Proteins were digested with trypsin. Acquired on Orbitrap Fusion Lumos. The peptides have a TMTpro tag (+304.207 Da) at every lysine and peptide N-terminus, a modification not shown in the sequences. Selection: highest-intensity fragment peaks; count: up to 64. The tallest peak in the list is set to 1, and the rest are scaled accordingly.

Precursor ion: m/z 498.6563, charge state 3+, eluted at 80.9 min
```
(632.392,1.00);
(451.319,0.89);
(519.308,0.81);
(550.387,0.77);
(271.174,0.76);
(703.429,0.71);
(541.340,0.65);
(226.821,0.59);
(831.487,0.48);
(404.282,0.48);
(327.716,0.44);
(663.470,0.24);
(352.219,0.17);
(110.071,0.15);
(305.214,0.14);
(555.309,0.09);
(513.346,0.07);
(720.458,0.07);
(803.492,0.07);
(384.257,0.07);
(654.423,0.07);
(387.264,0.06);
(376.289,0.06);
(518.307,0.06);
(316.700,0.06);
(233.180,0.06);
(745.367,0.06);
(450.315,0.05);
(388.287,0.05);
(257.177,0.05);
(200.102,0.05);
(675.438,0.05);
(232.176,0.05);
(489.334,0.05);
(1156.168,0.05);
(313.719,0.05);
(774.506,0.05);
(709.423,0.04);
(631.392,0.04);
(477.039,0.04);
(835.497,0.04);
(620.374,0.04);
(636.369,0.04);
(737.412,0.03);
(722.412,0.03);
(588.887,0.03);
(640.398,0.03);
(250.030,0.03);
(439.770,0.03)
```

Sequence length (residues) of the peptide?
The peptide is 8 residues long.

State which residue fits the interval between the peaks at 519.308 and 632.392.
The gap equals 113.084 and corresponds to leucine or isoleucine (L/I), which has a residue mass of 113.084.

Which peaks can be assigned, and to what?
  451.32 y1
  550.39 y2
  663.47 y3
  404.28 b1
  519.31 b2
  632.39 b3
  703.43 b4
  831.49 b5
  774.51 y4-NH3
  376.29 a1
  675.44 a4
  803.49 a5
  200.10 AQ internal
  305.21 tag ion

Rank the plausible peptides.
VDLAQLVK
Conf.: high, 99%
Competing matches: nothing close